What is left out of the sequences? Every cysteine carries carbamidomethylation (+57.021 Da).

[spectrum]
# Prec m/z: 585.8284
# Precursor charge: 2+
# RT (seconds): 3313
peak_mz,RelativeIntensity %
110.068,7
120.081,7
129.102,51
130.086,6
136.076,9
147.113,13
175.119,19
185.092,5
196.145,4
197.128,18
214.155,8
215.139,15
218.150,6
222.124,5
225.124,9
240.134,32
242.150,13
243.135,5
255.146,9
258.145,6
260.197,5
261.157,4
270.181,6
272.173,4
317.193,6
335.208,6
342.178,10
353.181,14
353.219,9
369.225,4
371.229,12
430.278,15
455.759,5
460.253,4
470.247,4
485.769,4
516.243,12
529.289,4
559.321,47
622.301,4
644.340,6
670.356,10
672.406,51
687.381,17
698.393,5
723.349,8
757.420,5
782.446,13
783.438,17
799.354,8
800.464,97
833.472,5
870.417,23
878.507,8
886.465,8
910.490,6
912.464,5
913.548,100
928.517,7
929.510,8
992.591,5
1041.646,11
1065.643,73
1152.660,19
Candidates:
#1 ELQLQNNLAK: 99%
PTMs: none | Molecular formula: C50H87N15O17 | Calculated mass: 1169.6404 Da | Precursor mass error: +1.5 ppm | Intensity explained: 34% | Backbone bonds with an ion: 6 of 9 | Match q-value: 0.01
Peak labels:
mz,ion
800.464,y7
129.102,y1-18
559.321,y5
783.438,y7-17
687.381,y6
215.139,a2
353.181,b3-18
147.113,y1
342.178,int NNL
670.356,y6-17
225.124,b2-18
928.517,y8
130.086,y1-17
218.150,y2
243.135,b2
Further peaks fit a co-eluting peptide: EKLQLEIAAR/2 at m/z 585.85, with y1 175.119, b2 258.145, y3 317.193, b3 371.229, y4 430.278, y6 672.406, y8 913.548, y9 1041.646

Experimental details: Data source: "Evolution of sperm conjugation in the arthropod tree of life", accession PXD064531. Sample details: organism: Cuerna striata; material: spermatostyles (pooled from several males); extract: SDS-PAGE gel slice, in-gel tryptic digest; fraction: gel slice 2. The digestion used trypsin. Tandem mass spectra were obtained on Orbitrap Fusion Lumos.